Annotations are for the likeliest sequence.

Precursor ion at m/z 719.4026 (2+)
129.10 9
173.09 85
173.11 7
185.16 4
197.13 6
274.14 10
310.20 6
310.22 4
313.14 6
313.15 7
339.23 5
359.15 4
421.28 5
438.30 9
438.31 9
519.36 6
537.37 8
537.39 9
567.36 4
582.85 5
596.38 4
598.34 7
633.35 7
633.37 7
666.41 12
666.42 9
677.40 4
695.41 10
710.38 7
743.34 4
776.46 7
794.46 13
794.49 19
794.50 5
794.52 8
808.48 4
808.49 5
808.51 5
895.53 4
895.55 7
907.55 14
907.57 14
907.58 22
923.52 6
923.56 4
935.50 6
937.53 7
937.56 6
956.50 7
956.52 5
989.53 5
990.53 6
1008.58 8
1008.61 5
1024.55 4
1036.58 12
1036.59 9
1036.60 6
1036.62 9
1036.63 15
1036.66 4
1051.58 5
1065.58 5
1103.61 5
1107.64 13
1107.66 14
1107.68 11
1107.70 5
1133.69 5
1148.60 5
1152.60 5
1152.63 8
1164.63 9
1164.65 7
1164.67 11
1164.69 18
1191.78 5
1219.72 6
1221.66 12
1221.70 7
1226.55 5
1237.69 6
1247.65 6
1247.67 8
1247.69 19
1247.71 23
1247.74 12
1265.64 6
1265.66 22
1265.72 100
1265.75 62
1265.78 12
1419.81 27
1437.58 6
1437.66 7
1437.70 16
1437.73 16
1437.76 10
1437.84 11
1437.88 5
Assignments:
- y2, 173.09
- y3, 274.14
- b2, 197.13
- b3, 310.22
- b4, 438.31
- b5, 537.37
- b6, 666.42
- b7, 794.49
- b8, 907.57
- b9, 1036.60
- b10, 1107.64
- b11, 1164.67
- b12, 1265.72
- b12^2, 633.35
- y4-H2O, 313.15
- b4-NH3, 421.28
- b5-H2O, 519.36
- b7-H2O, 776.46
- b12-H2O, 1247.71
- a9, 1008.61
- prec-H2O^2, 710.38
- int PIKVEQ, 695.41
Ranked matches:
  VPIKVEQIEAGTPG - 99%
Error: +2.2 ppm; Share of listed intensity explained: 35%; Cleavages seen: 11 of 13; Species: Homo sapiens; Observed mass: 1436.791 Da; Residues the ladder does not order: V1-P2, P13-G14

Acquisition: The sample analysed here came from Homo sapiens. Recorded for this sample: run type: fraction series; strain: IHW09090; material: HLA-homozygous B lymphoblastoid cells; medium: RPMI with 15% fetal bovine serum and sodium pyruvate; extract: HLA-DQ-bound peptides (SPVL3 antibody affinity eluate); fraction: RP-HPLC fraction 19. Protease digestion: not performed. What were the spectra measured on? TripleTOF 5600.